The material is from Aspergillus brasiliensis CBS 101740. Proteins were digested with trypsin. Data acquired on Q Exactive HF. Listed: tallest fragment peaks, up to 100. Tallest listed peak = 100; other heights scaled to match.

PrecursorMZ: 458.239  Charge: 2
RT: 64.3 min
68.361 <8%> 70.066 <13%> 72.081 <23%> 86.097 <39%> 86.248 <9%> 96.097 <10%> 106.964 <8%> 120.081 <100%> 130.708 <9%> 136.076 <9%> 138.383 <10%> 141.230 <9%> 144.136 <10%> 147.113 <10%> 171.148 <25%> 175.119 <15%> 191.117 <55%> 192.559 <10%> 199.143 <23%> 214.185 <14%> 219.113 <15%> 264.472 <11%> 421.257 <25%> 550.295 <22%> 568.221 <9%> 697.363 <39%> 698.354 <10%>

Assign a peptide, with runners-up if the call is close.
- AFFEVFR (prob. 0.98)

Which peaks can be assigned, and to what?
72.081 imm. V
120.081 imm. F
175.119 y1
191.117 a2
219.113 b2
421.257 y3
550.295 y4
697.363 y5